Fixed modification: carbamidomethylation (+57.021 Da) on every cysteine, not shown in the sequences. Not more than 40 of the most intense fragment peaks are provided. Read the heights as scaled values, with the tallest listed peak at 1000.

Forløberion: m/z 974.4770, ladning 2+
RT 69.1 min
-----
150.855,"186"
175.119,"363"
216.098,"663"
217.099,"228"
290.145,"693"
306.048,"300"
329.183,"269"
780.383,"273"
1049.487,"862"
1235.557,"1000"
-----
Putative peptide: SQLLDGVWGPDIYVDDR
Est. probability: 90%
PTMs: none; Chemical formula: C87H130N22O29; Theoretical neutral mass: 1946.9374 Da; Explained intensity: 85%; Backbone bonds with an ion: 7 of 16; Taxon: Brucella abortus; Order taken from the database: S1-Q2, L4-V7, G9-D11, I12-D15
Assigned peaks:
  175.119 y1+
  290.145 y2+
  780.383 y6+
  1049.487 y9+
  1235.557 y10+
  216.098 b2+
  329.183 b3+

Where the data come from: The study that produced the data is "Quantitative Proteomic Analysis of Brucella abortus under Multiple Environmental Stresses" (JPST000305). Organism(s): Brucella abortus. Conditions of this sample: strain: 104-M; material: cells. Digestion enzyme: trypsin. Instrument: Q Exactive.